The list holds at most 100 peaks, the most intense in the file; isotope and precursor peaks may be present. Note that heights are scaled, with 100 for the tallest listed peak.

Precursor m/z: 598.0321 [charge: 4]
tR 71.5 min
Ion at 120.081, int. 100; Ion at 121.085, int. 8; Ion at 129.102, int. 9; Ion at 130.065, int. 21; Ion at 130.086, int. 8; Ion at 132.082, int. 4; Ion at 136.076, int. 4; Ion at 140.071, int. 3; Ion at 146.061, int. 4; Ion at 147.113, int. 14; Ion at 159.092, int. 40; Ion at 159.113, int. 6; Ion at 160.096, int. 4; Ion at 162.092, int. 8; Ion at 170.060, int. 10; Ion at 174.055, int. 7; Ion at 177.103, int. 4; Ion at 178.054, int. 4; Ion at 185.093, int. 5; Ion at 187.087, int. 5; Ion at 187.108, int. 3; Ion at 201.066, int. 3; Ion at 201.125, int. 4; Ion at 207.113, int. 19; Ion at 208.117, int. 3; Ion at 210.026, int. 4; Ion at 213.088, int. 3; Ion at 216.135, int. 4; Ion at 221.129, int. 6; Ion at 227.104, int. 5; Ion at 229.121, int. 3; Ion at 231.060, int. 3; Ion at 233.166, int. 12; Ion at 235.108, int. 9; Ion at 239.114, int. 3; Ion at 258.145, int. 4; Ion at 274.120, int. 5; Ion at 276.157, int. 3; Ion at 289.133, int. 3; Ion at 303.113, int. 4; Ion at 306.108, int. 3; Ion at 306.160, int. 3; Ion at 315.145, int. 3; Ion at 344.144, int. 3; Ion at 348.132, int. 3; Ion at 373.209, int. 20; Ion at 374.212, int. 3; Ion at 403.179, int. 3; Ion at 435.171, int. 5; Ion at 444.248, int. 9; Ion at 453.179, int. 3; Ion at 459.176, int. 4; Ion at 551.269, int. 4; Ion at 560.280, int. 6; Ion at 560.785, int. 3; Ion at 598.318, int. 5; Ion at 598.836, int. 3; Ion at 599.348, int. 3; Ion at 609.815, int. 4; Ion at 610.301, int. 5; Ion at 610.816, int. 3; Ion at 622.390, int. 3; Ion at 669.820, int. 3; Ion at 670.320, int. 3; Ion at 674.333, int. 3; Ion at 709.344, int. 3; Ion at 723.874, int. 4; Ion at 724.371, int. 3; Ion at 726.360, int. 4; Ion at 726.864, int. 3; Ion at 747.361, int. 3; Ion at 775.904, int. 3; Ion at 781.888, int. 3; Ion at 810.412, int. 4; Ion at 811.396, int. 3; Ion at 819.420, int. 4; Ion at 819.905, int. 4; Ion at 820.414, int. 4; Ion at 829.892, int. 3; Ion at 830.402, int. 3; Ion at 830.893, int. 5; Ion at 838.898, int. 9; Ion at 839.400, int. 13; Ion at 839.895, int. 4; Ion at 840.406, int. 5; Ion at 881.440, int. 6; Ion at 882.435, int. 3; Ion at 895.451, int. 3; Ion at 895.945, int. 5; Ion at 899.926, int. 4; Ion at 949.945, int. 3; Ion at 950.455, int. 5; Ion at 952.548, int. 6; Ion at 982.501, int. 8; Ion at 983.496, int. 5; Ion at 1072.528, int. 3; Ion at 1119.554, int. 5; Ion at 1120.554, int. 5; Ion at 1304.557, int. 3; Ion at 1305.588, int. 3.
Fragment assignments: y1 +K = 147.113, y2 +E = 276.157, y9 = 1072.528, y11++ +HE = 669.820, y12++ +L = 726.360, y13++ +V = 775.904, y14++ +S = 819.420, y16++ +TC(+57.02) = 949.945, y1-H2O = 129.102, y1-NH3 = 130.086, y2-H2O = 258.145, y6-H2O = 747.361, y14-H2O++ = 810.412, imm F = 120.081, imm F 13C = 121.085, y11++ 13C = 670.320, y12++ 13C = 726.864
What it could be:
1. AGNTFTC(+57.02)SVLHEGLHNHHTEK [0.95]
Modified residues: carbamidomethylation on C7; Intensity explained: 29%; Bond coverage: 8 of 20; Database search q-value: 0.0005; Peptide ends: one end was not made by the enzyme

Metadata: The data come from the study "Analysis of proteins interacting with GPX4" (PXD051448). The sample under study is from Homo sapiens. The sample: strain: A375; material: cell lysate; genotype: empty vector; extract: anti-Flag immunoprecipitation. Cleavage enzyme: trypsin. Instrument used: LTQ Orbitrap. Fragmentation used: HCD.